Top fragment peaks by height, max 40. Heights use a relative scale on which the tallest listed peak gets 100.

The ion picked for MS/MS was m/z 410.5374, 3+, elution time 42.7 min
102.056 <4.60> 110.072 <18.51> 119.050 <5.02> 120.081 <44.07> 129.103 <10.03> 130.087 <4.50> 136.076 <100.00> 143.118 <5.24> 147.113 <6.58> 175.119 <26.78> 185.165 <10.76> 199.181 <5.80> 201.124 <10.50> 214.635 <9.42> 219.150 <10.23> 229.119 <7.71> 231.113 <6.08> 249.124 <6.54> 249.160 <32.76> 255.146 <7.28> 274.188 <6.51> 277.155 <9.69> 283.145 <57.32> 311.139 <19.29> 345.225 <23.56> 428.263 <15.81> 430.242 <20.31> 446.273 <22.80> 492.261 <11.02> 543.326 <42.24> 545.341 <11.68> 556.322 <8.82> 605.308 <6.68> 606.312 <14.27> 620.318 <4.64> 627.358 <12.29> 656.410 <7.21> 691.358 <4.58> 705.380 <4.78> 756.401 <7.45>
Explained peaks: y1 +R at 175.119; y2 +V at 274.188; y3 +A at 345.225; y4 +M[+15.9949] at 492.261; y6 +GA at 620.318; y7 +A at 691.358; b2 +YF at 311.139; y4-CH4SO at 428.263; y6-CH4SO at 556.322; y7-CH4SO at 627.358; y8-CH4SO at 756.401; a2 at 283.145; int(VE-CO) at 201.124; int(VE) at 229.119; imm E at 102.056; imm F at 120.081; imm Y at 136.076
First choice: YFVEAGAM[+15.9949]AVR, very high, 99%
Modified residues: oxidation on M8
Theoretical neutral mass: 1228.5910 Da
Precursor mass error: -0.5 ppm
Bonds covered: 7 of 10
Protein match: T-complex protein 1 subunit alpha (TCP1, P17987)
Protein's organism: Homo sapiens
Residues the ladder does not order: Y1-F2, V3-E4, G6-A7

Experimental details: organism=Homo sapiens. The sample: material: bladder tissue; method: LC-MS/MS, Q Exactive HF. The proteins had been digested by trypsin. Fragmentation mode: HCD.